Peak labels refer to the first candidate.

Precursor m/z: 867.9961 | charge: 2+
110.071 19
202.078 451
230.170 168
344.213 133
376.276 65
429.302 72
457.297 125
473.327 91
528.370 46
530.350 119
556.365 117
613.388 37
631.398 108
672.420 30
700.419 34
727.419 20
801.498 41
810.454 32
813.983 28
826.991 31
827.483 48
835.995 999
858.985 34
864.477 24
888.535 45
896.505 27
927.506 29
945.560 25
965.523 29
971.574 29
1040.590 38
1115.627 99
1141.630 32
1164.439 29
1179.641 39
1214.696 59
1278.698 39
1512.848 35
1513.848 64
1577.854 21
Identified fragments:
m/z 376.276: y1
m/z 473.327: y2
m/z 530.350: y3
m/z 631.398: y4
m/z 801.498: y6
m/z 888.535: y7
m/z 1278.698: y11
m/z 344.213: b1
m/z 457.297: b2
m/z 556.365: b3
m/z 613.388: b4
m/z 700.419: b5
m/z 971.574: y8-CH4SO
m/z 1115.627: y10-CH4SO
m/z 1214.696: y11-CH4SO
m/z 927.506: b8-CH4SO
m/z 1040.590: b9-CH4SO
m/z 429.302: a2
m/z 528.370: a3
m/z 672.420: a5
m/z 835.995: p-CH4SO^2+
m/z 858.985: p-H2O^2+
m/z 230.170: whole tag
Candidate: (+229.16)-NIVGSM(+15.99)SGITGPK(+229.16) (near certain, 99%)
Calculated mass: 1733.9752 Da
Precursor mass error: +1.4 ppm
Share of listed intensity explained: 73%
Protein: Catalase (EU348_13065, A0A411DP06)
Residues the ladder does not order: G8-I9

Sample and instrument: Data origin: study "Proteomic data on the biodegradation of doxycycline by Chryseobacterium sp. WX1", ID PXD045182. Derived from Chryseobacterium sp. P567. Recorded for this sample: strain: WX1; material: cells; time: 24 h; medium: doxycycline degradation medium. Proteins were digested with trypsin. Setup: Orbitrap Exploris 480, HCD.